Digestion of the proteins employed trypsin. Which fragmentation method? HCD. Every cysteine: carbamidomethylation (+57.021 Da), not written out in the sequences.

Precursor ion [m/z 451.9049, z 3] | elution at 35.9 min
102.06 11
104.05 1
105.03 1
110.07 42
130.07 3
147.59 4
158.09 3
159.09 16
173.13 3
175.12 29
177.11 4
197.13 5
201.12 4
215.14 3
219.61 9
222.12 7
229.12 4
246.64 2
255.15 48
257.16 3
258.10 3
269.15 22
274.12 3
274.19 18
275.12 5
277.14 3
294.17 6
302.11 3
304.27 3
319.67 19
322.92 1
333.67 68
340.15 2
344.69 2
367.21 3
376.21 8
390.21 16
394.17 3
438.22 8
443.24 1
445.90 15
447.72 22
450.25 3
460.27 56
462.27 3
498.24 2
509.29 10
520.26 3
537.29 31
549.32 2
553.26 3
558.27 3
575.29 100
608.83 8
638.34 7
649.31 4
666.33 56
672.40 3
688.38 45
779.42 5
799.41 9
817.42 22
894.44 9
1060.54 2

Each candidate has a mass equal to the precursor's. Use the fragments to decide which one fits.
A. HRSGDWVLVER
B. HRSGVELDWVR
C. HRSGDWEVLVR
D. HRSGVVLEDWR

B, HRSGVELDWVR. Totals of matched b and y ions: 8 for A, 21 for B, 9 for C and 10 for D.

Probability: 99%
Peak labels:
| m/z | ion |
|---|---|
| 102.06 | imm(E) |
| 110.07 | imm(H) |
| 147.59 | b(2)²⁺ |
| 158.09 | y(1)-NH3 |
| 159.09 | imm(W) |
| 175.12 | y(1) |
| 201.12 | int. VE-CO |
| 219.61 | b(4)²⁺ |
| 222.12 | y(3)-NH3²⁺ |
| 229.12 | int. VE |
| 257.16 | y(2)-NH3 |
| 269.15 | b(5)²⁺ |
| 274.12 | int. DW-CO |
| 274.19 | y(2) |
| 277.14 | b(2)-NH3 |
| 294.17 | b(2) |
| 302.11 | int. DW |
| 333.67 | b(6)²⁺ |
| 344.69 | y(5)²⁺ |
| 390.21 | b(7)²⁺ |
| 438.22 | b(4) |
| 443.24 | y(3)-NH3 |
| 445.90 | precursor-H2O³⁺ |
| 447.72 | b(8)²⁺ |
| 460.27 | y(3) |
| 509.29 | a(5) |
| 520.26 | b(5)-NH3 |
| 537.29 | b(5) |
| 558.27 | y(4)-NH3 |
| 575.29 | y(4) |
| 608.83 | y(10)²⁺ |
| 638.34 | a(6) |
| 649.31 | b(6)-NH3 |
| 666.33 | b(6) |
| 688.38 | y(5) |
| 779.42 | b(7) |
| 799.41 | y(6)-H2O |
| 817.42 | y(6) |
| 894.44 | b(8) |
| 1060.54 | y(9) |